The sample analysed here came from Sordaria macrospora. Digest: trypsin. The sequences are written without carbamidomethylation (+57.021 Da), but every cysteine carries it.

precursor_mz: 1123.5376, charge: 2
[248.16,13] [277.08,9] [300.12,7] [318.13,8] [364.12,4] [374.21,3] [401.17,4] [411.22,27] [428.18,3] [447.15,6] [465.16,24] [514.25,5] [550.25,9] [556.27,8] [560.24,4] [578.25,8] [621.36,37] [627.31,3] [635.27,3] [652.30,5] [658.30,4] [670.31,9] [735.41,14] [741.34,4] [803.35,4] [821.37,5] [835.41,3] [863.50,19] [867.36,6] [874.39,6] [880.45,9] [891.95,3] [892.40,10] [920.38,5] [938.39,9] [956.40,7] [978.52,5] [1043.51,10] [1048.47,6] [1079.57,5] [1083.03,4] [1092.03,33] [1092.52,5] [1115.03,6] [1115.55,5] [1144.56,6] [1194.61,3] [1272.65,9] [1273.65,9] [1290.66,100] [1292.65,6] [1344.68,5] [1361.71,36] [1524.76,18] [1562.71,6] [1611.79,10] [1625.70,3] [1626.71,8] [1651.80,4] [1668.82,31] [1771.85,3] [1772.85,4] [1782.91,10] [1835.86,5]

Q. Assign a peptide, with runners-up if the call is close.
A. TSEM[+15.9949]IGSYAPNTDKNPIYTK [high]

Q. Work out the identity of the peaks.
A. {"y2": 248.16, "y3": 411.22, "y5": 621.36, "y6": 735.41, "y7": 863.50, "y8": 978.52, "y9": 1079.57, "y11": 1290.66, "y12": 1361.71, "y13": 1524.76, "y14": 1611.79, "y15": 1668.82, "b3": 318.13, "b4": 465.16, "b5": 578.25, "b6": 635.27, "b9": 956.40, "b15": 1625.70, "b17": 1835.86, "y11-H2O": 1272.65, "y11-NH3": 1273.65, "y12-NH3": 1344.68, "y15-NH3": 1651.80, "b3-H2O": 300.12, "b4-CH4SO": 401.17, "b4-H2O": 447.15, "b5-CH4SO": 514.25, "b5-H2O": 560.24, "b7-CH4SO": 658.30, "b8-CH4SO": 821.37, "b8-H2O": 867.36, "b9-CH4SO": 892.40, "b9-H2O": 938.39, "b17-CH4SO": 1771.85, "a5": 550.25, "internal EM[+15.9949]": 277.08, "internal SEM[+15.9949]": 364.12, "internal PIY": 374.21, "internal PNTD": 428.18, "internal PNTDK": 556.27, "internal PNTDKN": 670.31, "b17-CH4SO isotope": 1772.85}

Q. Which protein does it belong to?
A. Rho GDP-dissociation inhibitor (SMACR_04679, A0A8S8ZS16), residues 138 to 157.

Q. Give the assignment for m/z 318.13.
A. m/z 318.13: b3, the first 3 residues (TSE), charge 1+.

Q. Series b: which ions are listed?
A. b3, b4, b5, b6, b9, b15 and b17.

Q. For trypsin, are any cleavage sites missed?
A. 1, after K14.